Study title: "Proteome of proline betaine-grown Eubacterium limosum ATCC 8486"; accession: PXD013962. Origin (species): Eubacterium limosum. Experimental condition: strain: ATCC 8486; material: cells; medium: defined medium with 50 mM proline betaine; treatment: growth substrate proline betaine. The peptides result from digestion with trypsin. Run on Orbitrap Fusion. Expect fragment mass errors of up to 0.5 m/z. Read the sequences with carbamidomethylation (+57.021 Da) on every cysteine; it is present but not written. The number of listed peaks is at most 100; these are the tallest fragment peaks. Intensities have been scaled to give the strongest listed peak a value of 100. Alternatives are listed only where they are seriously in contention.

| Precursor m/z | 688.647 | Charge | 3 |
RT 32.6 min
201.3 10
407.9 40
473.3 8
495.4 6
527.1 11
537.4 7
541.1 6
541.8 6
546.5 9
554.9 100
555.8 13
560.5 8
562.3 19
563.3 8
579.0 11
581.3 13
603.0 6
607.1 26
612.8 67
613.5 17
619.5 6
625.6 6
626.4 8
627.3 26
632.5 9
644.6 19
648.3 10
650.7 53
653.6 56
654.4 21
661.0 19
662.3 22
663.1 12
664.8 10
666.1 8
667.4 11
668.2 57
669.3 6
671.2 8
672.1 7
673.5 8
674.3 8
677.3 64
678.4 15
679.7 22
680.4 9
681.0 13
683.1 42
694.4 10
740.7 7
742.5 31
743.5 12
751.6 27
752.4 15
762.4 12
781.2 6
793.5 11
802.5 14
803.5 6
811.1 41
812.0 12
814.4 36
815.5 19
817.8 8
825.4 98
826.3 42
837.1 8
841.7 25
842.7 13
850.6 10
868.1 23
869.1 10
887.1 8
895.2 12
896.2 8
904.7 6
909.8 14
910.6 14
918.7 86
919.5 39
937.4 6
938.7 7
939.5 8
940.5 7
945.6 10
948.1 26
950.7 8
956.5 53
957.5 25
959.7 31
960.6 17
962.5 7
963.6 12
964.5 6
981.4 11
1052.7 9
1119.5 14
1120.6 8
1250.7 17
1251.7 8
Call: DITNHIFDYMHDTWQK (high)
PTMs: none; Molecular formula: C93H130N24O28S; Monoisotopic mass: 2062.9207 Da; Explained intensity: 44%; Backbone bonds with an ion: 12 of 15; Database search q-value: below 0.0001; Order taken from the database: I6-F7, T13-Q15
Fragment ions: 554.9 is y8(2+), 918.7 is y14(2+), 677.3 is y5, 956.5 is b8, 650.7 is y15(3+), 683.1 is p-H2O(3+), 811.1 is y12(2+), 407.9 is y6(2+), 814.4 is y6, 742.5 is y11(2+), 959.7 is b15(2+), 841.7 is b7, 957.5 is b8 iso1, 868.1 is y13(2+), 815.5 is y6 iso1, 562.3 is y4, 1250.7 is b10, 678.4 is y5 iso1, 1119.5 is b9, 581.3 is b5, 842.7 is b7 iso1, 793.5 is b13-H2O(2+), 945.6 is y7, 694.4 is b6 or b11(2+), 473.3 is y7(2+), 1251.7 is b10 iso1, 1120.6 is b9 iso1, 560.5 is b9(2+), 541.1 is y12(3+), 495.4 is y11(3+)